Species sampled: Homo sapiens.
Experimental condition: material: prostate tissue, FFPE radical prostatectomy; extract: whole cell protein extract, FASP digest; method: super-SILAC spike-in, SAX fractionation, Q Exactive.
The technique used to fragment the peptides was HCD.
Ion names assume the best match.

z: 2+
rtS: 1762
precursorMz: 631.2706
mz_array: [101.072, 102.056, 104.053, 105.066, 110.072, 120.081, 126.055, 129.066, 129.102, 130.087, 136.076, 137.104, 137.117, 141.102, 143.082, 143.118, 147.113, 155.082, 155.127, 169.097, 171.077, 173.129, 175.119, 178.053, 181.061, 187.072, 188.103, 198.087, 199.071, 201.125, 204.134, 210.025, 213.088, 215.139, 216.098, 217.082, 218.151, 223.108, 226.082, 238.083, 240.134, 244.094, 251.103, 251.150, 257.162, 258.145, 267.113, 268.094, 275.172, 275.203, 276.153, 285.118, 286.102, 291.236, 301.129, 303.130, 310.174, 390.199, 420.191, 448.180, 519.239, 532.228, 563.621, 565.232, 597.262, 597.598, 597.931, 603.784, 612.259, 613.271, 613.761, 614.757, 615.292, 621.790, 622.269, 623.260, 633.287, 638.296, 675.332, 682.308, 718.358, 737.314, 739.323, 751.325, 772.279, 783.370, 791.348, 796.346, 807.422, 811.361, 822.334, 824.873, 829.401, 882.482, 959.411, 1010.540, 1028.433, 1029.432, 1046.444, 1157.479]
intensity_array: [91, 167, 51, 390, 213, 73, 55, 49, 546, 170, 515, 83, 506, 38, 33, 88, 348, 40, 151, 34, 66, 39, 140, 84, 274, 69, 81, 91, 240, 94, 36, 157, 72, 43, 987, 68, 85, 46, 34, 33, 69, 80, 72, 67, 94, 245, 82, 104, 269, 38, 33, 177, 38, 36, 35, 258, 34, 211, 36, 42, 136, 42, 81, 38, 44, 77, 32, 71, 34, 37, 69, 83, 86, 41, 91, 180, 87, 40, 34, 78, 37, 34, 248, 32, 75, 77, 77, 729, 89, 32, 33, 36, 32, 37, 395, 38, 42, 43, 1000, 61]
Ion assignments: y1 +K = 147.113, y2 +Q = 275.172, y3 +N[Deamidated] = 390.199, y4 +E = 519.239, y5 +Y = 682.308, y6 +G = 739.323, y7 +G = 796.346, y8 +Y = 959.411, y9 +S = 1046.444, b2 +SQ = 216.098, b3 +S = 303.130, y1-H2O = 129.102, y1-NH3 = 130.087, y2-H2O = 257.162, y2-NH3 = 258.145, y9-H2O = 1028.433, y10-NH3 = 1157.479, b2-H2O = 198.087, b2-NH3 = 199.071, b3-H2O = 285.118, b3-NH3 = 286.102, b4-H2O = 448.180, a2 = 188.103, precursor-H2O^2 = 622.269, int. SY-CO = 223.108, int. N[Deamidated]Q = 244.094, int. SY = 251.103, Q immonium = 101.072, E immonium = 102.056, Y immonium = 136.076, y9-H2O M+1 = 1029.432
Ranking:
1. SQSYGGYEN[Deamidated]QK: secure
Modified residues: deamidation on N9 | Chemical formula: C53H76N14O22 | Precursor error: +0.6 ppm | Intensity explained: 59% | From protein: TATA-binding protein-associated factor 2N (TAF15, Q92804) | Observed mass: 1260.527 Da